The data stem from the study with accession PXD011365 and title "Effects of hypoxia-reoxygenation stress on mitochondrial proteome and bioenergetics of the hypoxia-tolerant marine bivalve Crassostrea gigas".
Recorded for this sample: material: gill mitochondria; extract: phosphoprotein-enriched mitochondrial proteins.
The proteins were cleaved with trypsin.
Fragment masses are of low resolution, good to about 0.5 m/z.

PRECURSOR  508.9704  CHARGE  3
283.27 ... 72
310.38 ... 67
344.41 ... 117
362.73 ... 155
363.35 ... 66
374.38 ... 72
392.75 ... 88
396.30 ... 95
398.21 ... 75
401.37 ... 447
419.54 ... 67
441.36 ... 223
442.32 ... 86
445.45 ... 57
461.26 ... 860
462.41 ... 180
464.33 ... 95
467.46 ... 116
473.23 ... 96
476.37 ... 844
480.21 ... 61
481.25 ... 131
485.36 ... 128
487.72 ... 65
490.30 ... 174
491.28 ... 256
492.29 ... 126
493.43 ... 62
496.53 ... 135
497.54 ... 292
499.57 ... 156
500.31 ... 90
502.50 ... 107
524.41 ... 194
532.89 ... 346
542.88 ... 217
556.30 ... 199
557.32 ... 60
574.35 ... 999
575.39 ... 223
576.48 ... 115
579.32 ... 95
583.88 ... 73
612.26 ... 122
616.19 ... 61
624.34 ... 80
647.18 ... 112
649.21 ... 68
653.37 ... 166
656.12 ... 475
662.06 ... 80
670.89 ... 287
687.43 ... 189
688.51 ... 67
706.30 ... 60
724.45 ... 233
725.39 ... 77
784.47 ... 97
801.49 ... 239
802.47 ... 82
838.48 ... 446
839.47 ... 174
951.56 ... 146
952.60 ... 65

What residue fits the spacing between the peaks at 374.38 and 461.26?
That is a gap of 86.88, so it matches serine (S) (residue mass 87.03).

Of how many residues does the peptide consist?
Peptide length = 14 residues.

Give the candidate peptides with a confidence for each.
LTLIDPANLLSNLK 99%

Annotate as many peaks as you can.
ion	m/z
y6++	344.41
b7++	362.73
y3	374.38
y7++	401.37
b4	441.36
b4 M+1	442.32
y4	461.26
y4 M+1	462.41
b9-H2O++	467.46
b9++	476.37
y9++	485.36
b10++	532.89
y10++	542.88
b5	556.30
y5	574.35
y5 M+1	575.39
b12-H2O++	624.34
b6	653.37
y12++	656.12
y6	687.43
y6 M+1	688.51
b7	724.45
b7 M+1	725.39
y7-NH3	784.47
y7	801.49
y7 M+1	802.47
b8	838.48
b8 M+1	839.47
b9	951.56
b9 M+1	952.60

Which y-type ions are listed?
y3, y4, y5, y6, y7, y9, y10 and y12.

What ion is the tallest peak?
m/z 574.35 represents y5, namely the last 5 residues (LSNLK), charge 1+.

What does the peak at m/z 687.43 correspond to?
Identity of m/z 687.43: y6 - the last 6 residues (LLSNLK), charge 1+.